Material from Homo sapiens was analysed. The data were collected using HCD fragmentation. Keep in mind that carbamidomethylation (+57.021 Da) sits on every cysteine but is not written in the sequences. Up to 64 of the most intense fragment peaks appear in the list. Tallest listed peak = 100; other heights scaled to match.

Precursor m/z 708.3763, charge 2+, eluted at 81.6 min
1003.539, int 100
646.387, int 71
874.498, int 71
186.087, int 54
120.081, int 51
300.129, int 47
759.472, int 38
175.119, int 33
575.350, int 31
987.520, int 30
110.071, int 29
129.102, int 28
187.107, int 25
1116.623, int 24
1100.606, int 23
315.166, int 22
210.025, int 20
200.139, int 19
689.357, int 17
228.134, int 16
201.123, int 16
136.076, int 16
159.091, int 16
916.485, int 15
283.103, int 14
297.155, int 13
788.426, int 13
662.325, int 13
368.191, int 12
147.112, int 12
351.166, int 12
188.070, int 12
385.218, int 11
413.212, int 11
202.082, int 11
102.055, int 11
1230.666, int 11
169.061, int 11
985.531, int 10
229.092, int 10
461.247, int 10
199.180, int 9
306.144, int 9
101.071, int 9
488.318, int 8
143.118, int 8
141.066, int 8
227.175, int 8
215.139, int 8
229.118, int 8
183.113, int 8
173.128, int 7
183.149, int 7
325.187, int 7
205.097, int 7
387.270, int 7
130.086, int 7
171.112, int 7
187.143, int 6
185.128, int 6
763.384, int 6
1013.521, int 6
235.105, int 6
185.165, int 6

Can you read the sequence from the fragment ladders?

The neutral mass calculated from the precursor m/z 708.3763 and charge 2+ is 1414.738 Da.

Series: y; read from: C-terminus; start: water plus a proton (19.018):
y1 175.119: +156.101 = R
y3 387.270: +212.151 = possibly L/I + V (order not shown)
y4 488.318: +101.048 = T
y5 575.350: +87.032 = S
y6 646.387: +71.037 = A
y7 759.472: +113.085 = L/I
y8 874.498: +115.026 = D
y9 1003.539: +129.041 = E
y10 1116.623: +113.084 = L/I
y11 1230.666: +114.043 = N
From the final y ion to the full peptide (MH+): 185.08 = possibly A + N, or G + Q (order not shown)

For the b series, read from the N-terminus and start from a proton (1.007):
b2 186.087: +185.080 = possibly A + N, or G + Q (order not shown)
b3 300.129: +114.042 = N
b4 413.212: +113.083 = L/I

What the steps support is <185.080>NLEDLAST<212.151>R; they leave the rest open. L stands for leucine or isoleucine, which have the same mass.

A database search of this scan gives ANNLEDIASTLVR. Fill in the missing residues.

185.080 Da is AN, whose residues add up to 185.080.
212.151 Da is LV, whose residues add up to 212.152.
Calculated mass 1414.742 Da; observed 1414.738 Da.

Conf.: near certain
Matched peaks:
- 175.119: y1
- 387.270: y3
- 488.318: y4
- 575.350: y5
- 646.387: y6
- 759.472: y7
- 874.498: y8
- 1003.539: y9
- 1116.623: y10
- 1230.666: y11
- 186.087: b2
- 300.129: b3
- 413.212: b4
- 985.531: y9-H2O
- 169.061: b2-NH3
- 283.103: b3-NH3
- 385.218: a4
- 185.128: internal-IA
- 187.143: internal-TL-CO
- 200.139: internal-NL-CO
- 201.123: internal-DI-CO
- 215.139: internal-TL
- 228.134: internal-NL
- 229.092: internal-NN
- 229.118: internal-DI
- 102.055: imm E